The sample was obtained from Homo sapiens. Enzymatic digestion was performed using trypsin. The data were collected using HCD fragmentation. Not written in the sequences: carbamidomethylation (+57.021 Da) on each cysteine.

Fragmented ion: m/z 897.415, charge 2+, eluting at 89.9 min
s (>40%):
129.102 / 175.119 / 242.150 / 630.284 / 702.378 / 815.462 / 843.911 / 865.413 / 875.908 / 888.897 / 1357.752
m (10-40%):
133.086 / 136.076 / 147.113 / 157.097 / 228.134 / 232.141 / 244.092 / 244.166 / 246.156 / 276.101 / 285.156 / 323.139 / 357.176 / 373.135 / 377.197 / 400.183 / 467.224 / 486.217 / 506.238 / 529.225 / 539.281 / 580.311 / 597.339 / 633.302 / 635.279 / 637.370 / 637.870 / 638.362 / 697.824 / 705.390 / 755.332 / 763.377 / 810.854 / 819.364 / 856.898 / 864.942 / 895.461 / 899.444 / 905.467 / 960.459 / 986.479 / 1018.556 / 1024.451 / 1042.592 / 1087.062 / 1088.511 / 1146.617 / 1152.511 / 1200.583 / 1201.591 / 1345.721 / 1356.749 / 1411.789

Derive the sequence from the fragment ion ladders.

Precursor neutral mass is 1792.815 Da (m/z 897.415, charge state 2+).

y ladder, read from the C-terminal end, beginning with water plus a proton (19.018):
y1 175.119: +156.101 = R
y2 246.156: +71.037 = A
y3 377.197: +131.041 = M
y4 506.238: +129.041 = E
y5 635.279: +129.041 = E
y6 763.377: +128.098 = K
y8 1024.451: +261.074 = a gap consistent with C(+57.02) + T, or M(+15.99) + N
y9 1152.511: +128.060 = Q
Step from the last y ion to MH+: 641.31 = a gap, not read here

Reading from the N-terminal end, the b series starts at a proton (1.007):
b(n) 157.097: +156.090 = a gap consistent with R, or G + V
b(n) 285.156: +128.059 = Q
b(n) 400.183: +115.027 = D
b(n) 529.225: +129.042 = E

b 529.225 plus y 1152.511 differs from the neutral mass plus two protons by 113.09 = L/I

From these steps alone: (156.090 Da)QDELQ(261.074 Da)KEEMAR. Leu and Ile weigh the same, so both are written L.

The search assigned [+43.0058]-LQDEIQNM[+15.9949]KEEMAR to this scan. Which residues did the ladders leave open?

[+43.0058]-L weighs 156.090, for the gap of 156.090.
NM[+15.9949] weighs 261.078, for the gap of 261.074.
Calculated mass 1792.808 Da; observed 1792.815 Da.

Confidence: fairly confident, 90%
Explained peaks: [(175.12, "y1 +R"), (246.16, "y2 +A"), (377.20, "y3 +M"), (506.24, "y4 +E"), (635.28, "y5 +E"), (763.38, "y6 +K"), (1024.45, "y8 +NM[+15.9949]"), (1152.51, "y9 +Q"), (633.30, "y10++ +I"), (697.82, "y11++ +E"), (755.33, "y12++ +D"), (819.36, "y13++ +Q"), (157.10, "b1 +[+43.0058]-L"), (285.16, "b2 +Q"), (400.18, "b3 +D"), (529.23, "b4 +E"), (960.46, "y8-CH4SO"), (1088.51, "y9-CH4SO"), (1201.59, "y10-CH4SO"), (810.85, "y13-NH3++"), (129.10, "a1"), (865.41, "prec-CH4SO++"), (888.90, "prec-NH3++"), (373.14, "internal QDE"), (486.22, "internal QDEI")]